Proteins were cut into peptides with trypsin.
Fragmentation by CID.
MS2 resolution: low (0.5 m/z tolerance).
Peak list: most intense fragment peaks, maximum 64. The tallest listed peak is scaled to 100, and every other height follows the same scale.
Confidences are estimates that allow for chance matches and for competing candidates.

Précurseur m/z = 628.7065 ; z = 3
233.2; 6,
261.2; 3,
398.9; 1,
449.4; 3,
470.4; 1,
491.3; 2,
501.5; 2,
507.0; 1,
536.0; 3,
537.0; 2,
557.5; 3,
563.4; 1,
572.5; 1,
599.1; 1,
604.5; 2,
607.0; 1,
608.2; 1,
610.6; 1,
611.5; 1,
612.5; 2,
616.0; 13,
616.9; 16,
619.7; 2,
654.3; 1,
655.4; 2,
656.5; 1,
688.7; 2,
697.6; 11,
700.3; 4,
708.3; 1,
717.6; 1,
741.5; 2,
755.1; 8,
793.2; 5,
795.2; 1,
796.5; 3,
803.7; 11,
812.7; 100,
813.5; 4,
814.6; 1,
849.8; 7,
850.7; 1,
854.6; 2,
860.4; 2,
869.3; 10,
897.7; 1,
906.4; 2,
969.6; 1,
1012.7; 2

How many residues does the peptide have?
Peptide length = 18 residues.

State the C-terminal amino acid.
Lysine (K).

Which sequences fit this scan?
- KVVTELALDTGTVSPLLK | 99%

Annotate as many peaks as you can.
741.5 is b(7), 536.0 is b(10)++, 812.7 is b(16)++, 796.5 is y(8)-H2O, 449.4 is y(9)-H2O++, 869.3 is b(17)++ or y(17)-H2O++